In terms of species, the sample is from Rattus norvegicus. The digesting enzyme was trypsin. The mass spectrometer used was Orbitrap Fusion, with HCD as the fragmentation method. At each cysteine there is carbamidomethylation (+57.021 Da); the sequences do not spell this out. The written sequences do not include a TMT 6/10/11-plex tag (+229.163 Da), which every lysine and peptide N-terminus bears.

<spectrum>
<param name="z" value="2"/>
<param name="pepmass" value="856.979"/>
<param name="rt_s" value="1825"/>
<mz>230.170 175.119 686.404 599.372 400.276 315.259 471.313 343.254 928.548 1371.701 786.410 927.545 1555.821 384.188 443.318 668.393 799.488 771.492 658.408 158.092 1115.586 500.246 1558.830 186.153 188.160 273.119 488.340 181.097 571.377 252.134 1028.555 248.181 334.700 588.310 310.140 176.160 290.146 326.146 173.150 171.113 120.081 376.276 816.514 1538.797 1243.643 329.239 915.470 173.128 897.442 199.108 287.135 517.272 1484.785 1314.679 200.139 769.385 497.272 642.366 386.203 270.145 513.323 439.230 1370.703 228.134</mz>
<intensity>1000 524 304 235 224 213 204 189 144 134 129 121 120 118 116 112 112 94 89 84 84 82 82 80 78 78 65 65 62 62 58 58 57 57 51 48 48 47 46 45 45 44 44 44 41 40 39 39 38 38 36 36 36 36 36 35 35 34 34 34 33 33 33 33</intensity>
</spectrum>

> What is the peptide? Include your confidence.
{"LGAQSIQPTANLDR": "confident"}

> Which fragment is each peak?
158.092 -> y1-NH3, 171.113 -> int PT-CO, 175.119 -> y1, 181.097 -> int PT-H2O, 199.108 -> int PT, 200.139 -> int NL-CO, 228.134 -> int NL, 230.170 -> cleaved tag, 252.134 -> int PTA-H2O, 270.145 -> int PTA, 273.119 -> y2-NH3, 287.135 -> int AQS, 290.146 -> y2, 315.259 -> a1, 343.254 -> b1, 384.188 -> int PTAN, 386.203 -> y3-NH3, 400.276 -> b2, 443.318 -> a3, 471.313 -> b3, 497.272 -> int PTANL, 500.246 -> y4-NH3, 517.272 -> y4, 571.377 -> a4, 588.310 -> y5, 599.372 -> b4, 658.408 -> a5, 668.393 -> b5-H2O, 686.404 -> b5, 769.385 -> y7-NH3, 771.492 -> a6, 786.410 -> y7, 799.488 -> b6, 897.442 -> y8-NH3, 927.545 -> b7, 1370.703 -> y13

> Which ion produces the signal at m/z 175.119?
m/z 175.119 is assigned as y1, that is, the last residue (R), charge 1+.

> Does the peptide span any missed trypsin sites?
Zero.